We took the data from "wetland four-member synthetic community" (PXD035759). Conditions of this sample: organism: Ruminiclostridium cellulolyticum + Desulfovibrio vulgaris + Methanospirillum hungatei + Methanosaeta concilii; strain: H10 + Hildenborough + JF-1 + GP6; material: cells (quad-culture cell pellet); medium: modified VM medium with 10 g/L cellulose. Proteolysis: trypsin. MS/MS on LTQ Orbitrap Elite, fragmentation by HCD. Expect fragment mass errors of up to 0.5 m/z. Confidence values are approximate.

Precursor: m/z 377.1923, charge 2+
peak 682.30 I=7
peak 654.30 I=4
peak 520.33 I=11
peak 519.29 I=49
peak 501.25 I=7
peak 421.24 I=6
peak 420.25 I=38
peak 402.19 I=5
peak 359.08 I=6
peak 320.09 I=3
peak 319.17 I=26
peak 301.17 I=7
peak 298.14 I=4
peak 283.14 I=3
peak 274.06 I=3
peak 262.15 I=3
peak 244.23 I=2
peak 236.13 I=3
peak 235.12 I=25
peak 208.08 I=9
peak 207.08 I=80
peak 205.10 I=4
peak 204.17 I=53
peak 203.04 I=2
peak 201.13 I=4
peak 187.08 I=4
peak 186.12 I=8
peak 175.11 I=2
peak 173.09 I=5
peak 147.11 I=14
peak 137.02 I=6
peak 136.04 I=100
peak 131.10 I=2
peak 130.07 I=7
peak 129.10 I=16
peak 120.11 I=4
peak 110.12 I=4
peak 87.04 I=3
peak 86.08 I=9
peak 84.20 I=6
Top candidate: AYVTDGK
Certainty: almost certain
Mods: none
Theoretical neutral mass: 752.3705 Da
Precursor error: -0.6 ppm
Measured neutral mass: 752.370 Da
Residues the ladder does not order: none
Labelled peaks: 147.11 y(1), 204.17 y(2), 319.17 y(3), 420.25 y(4), 519.29 y(5), 682.30 y(6), 235.12 b(2), 129.10 y(1)-H2O, 186.12 y(2)-H2O, 301.17 y(3)-H2O, 402.19 y(4)-H2O, 501.25 y(5)-H2O, 207.08 a(2), 136.04 Imm-Y, 421.24 y(4) 13C, 520.33 y(5) 13C